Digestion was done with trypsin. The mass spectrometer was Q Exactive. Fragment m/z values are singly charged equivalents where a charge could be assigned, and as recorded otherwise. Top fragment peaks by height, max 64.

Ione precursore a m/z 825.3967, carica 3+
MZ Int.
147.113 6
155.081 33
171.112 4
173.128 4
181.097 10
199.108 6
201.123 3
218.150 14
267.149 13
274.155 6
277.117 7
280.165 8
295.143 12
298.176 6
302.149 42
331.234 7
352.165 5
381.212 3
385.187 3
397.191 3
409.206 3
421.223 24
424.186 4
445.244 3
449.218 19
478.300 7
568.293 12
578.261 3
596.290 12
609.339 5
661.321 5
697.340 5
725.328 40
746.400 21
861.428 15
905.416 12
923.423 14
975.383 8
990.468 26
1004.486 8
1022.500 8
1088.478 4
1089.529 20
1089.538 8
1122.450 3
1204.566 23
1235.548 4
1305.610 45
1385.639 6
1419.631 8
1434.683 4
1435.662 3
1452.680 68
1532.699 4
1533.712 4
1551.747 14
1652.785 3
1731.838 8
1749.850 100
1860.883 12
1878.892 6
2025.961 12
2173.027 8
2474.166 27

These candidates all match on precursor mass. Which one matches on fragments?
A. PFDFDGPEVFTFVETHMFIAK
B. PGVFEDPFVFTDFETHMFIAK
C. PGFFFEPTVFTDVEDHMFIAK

C - PGFFFEPTVFTDVEDHMFIAK. For the b and y ions, the match counts are 6 for A, 7 for B and 26 for C.

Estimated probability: 99%
Peak assignments: y1 (147.113) | y2 (218.150) | y3 (331.234) | y4 (478.300) | y5 (609.339) | y6 (746.400) | y7 (861.428) | y8 (990.468) | y9 (1089.538) | y10 (1204.566) | y11 (1305.610) | y12 (1452.680) | y13 (1551.747) | y14 (1652.785) | y15 (1749.850) | y16 (1878.892) | y17 (2025.961) | y18 (2173.027) | b2 (155.081) | b3 (302.149) | b4 (449.218) | b5 (596.290) | b6 (725.328) | b8 (923.423) | b9 (1022.500) | b12 (1385.639) | y2-NH3 (201.123) | y12-NH3 (1435.662) | y15-H2O (1731.838) | y16-H2O (1860.883) | b8-H2O (905.416) | b9-H2O (1004.486) | a3 (274.155) | a4 (421.223) | a5 (568.293) | precursor (2474.166) | int PT-CO (171.112) | int PT-H2O (181.097) | int PT (199.108) | int FF-CO (267.149) | int FE (277.117) | int PTV-H2O (280.165) | int FF (295.143) | int PTV (298.176) | int GFF (352.165) | int FFE (424.186) | int PTVF (445.244) | int PTVFTD (661.321)